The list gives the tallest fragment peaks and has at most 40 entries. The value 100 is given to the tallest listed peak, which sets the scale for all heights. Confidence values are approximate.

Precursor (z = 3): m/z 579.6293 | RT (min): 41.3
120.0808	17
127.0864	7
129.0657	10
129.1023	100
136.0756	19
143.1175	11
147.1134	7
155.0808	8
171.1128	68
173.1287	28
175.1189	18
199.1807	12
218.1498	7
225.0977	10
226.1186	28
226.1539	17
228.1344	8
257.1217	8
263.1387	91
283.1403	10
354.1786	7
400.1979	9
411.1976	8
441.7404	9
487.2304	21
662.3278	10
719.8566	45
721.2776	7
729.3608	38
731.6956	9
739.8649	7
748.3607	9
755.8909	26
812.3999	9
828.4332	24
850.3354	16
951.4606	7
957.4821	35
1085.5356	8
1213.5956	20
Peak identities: 263.1387 = y2 | 400.1979 = y3 | 487.2304 = y4 | 729.3608 = y5 | 828.4332 = y6 | 957.4821 = y7 | 1085.5356 = y8 | 1213.5956 = y10 | 719.8566 = y12(2+) | 748.3607 = y13(2+) | 812.3999 = y15(2+) | 171.1128 = b2 | 662.3278 = y11-H2O(2+) | 143.1175 = a2 | 127.0864 = internal GP-CO | 129.0657 = internal GA | 155.0808 = internal GP | 225.0977 = internal SH | 226.1186 = internal PQ | 283.1403 = internal GPQ | 354.1786 = internal AGPQ | 120.0808 = Imm-F
Matches:
- LGAGPQGAQEVK(+114.04)SHPF	99%
Modifications: a diglycine remnant of ubiquitin on K12
Formula: C76H117N23O24
Monoisotopic mass: 1735.8642 Da
Error: +1.1 ppm
Backbone bonds with an ion: 12 of 15
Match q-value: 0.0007
Source protein: Ribosomal protein S6 kinase alpha-4 (Rps6ka4, Q9Z2B9)
Protein's organism: Mus musculus
Measured neutral mass: 1735.866 Da
Peptide ends: one end was not made by the enzyme
Stretches of unproven order: P5-Q6, G7-A8, P15-F16

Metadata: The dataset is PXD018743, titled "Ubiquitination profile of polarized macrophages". The biological source of the sample is Mus musculus. Recorded for this sample: material: macrophages; treatment: vehicle (PBS); extract: K-ε-GG ubiquitin remnant peptide enrichment. Proteolytic enzyme: trypsin. Instrument: Q Exactive; fragmentation: HCD.